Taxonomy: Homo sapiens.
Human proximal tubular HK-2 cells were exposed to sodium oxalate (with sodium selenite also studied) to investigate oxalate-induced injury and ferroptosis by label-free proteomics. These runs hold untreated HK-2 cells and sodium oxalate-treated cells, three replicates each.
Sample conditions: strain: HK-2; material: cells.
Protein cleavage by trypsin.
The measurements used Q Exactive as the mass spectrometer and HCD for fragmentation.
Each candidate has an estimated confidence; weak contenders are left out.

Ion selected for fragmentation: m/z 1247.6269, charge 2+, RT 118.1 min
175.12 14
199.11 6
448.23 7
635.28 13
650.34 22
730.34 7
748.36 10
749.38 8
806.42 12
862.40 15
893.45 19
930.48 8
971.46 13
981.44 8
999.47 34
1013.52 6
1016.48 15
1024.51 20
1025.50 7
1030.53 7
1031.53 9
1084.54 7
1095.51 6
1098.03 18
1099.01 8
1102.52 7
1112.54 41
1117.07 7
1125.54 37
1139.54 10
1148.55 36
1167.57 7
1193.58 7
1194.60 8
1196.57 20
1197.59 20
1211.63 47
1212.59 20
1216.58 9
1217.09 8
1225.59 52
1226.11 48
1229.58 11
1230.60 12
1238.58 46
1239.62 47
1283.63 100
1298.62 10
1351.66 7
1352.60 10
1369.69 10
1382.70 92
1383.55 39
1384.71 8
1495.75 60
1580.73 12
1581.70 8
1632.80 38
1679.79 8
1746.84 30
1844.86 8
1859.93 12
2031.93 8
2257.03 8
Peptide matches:
1. TPTYGDLNHLVSATMSGVTTC[Carbamidomethyl]LR (0.99)
Mods: carbamidomethylation on C21 | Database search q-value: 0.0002 | Observed mass: 2493.239 Da | Specificity: one end was not made by the enzyme
Peak annotations: 175.12 = y1 | 199.11 = b2 | 448.23 = y3 | 635.28 = b6 | 650.34 = y5 | 730.34 = b7-H2O | 748.36 = b7 | 806.42 = y7 | 862.40 = b8 | 893.45 = y8 | 930.48 = y17²⁺ | 971.46 = a9 | 981.44 = b9-H2O | 999.47 = b9 | 1016.48 = y19²⁺ | 1024.51 = y9 | 1084.54 = a10 | 1095.51 = b10-NH3 | 1098.03 = y20²⁺ | 1112.54 = b10 | 1125.54 = y10 | 1139.54 = y21-H2O²⁺ | 1148.55 = y21²⁺ | 1193.58 = b11-H2O | 1194.60 = b11-NH3 | 1196.57 = y11 | 1238.58 = precursor-H2O²⁺ | 1283.63 = y12 | 1298.62 = b12 | 1351.66 = b13-H2O | 1369.69 = b13 | 1382.70 = y13 | 1495.75 = y14 | 1632.80 = y15 | 1746.84 = y16 | 1844.86 = b18 | 1859.93 = y17